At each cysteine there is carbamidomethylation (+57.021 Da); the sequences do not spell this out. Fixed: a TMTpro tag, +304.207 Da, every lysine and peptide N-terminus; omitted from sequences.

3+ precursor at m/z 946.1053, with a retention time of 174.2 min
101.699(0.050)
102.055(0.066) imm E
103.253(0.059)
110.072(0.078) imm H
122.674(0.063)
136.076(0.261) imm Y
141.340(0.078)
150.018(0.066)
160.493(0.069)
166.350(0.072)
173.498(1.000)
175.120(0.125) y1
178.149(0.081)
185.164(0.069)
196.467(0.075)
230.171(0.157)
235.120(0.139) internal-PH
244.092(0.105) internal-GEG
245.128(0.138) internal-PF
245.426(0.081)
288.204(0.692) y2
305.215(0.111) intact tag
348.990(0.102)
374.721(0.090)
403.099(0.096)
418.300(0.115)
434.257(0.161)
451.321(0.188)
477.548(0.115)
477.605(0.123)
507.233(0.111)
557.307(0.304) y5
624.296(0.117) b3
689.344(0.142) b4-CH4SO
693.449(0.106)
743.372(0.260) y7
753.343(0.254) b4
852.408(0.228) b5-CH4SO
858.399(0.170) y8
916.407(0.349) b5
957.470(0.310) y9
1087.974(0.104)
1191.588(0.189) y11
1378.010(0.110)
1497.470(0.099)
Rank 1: DGM[+15.9949]EYPFIGEGEPHVDGEPGDLR
P(correct): 90%
Formula: C117[13C]7H183N29[15N]2O43S
Theoretical neutral mass: 2835.2982 Da
Mass error: -1.5 ppm
Matched intensity: 54%
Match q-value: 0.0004
Taxon: Mus musculus
Measured neutral mass: 2835.294 Da

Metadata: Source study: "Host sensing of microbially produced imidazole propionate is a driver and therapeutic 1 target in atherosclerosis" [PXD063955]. organism=Mus musculus. The enzyme used for digestion was trypsin. For these measurements the instrument was Orbitrap Fusion and fragmentation was done by HCD.